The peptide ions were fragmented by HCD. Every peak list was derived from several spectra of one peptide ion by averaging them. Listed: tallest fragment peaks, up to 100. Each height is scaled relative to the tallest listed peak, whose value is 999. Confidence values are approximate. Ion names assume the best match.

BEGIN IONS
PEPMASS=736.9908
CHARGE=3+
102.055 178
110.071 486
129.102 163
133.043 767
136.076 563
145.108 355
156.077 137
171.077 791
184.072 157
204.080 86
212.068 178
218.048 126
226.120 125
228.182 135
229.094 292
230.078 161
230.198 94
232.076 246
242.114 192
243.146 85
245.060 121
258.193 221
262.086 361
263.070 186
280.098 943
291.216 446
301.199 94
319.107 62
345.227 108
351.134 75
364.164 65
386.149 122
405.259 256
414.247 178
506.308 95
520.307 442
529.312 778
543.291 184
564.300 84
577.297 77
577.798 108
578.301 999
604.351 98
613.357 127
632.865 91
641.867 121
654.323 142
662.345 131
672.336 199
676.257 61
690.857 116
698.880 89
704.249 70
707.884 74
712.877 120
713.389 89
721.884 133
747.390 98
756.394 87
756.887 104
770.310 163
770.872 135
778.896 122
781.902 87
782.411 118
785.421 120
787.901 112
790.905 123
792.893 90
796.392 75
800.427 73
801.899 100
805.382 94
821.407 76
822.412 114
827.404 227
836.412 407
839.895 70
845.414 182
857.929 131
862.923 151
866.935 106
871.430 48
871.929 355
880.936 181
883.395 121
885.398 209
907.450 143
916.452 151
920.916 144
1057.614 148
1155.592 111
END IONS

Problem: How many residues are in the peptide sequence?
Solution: Length: 17 residues.

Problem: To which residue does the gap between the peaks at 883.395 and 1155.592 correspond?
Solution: A residue mass of 272.197, that of lysine (K) with an iTRAQ 4-plex tag, matches the observed gap of 272.197.

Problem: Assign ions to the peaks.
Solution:
280.098 y_2 +C[+57.0215]T
351.134 y_3 +A
258.193 b_1 +[+144.1021]-L
345.227 b_2 +S
770.310 b_5 +S[+79.9663]EE
883.395 b_6 +I
1155.592 b_7 +K[+144.1021]
578.301 b_7^2
662.345 b_9^2 +PA
690.857 b_10^2 +G
770.872 b_11^2 +C[+57.0215]
102.055 y_1-H2O
262.086 y_2-H2O
414.247 b_3-H3PO4
543.291 b_4-H3PO4
672.336 b_5-H3PO4
785.421 b_6-H3PO4
1057.614 b_7-H3PO4
529.312 b_7-H3PO4^2
613.357 b_9-H3PO4^2
641.867 b_10-H3PO4^2
721.884 b_11-H3PO4^2
801.899 b_12-H3PO4^2
845.414 b_13-H3PO4^2
885.398 b_13-H2O^2
880.936 b_14-H3PO4^2
920.916 b_14-H2O^2
916.452 b_15-H3PO4^2
230.198 a_1
226.120 int(PAG)
319.107 int(C[+57.0215]SA)
386.149 int(PAGC[+57.0215])
133.043 imm C(cam)
145.108 tag ion

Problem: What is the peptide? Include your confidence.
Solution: [+144.1021]-LSS[+79.9663]EEIK[+144.1021]PAGC[+57.0215]C[+57.0215]SAAC[+57.0215]T
Confidence in the match: 95%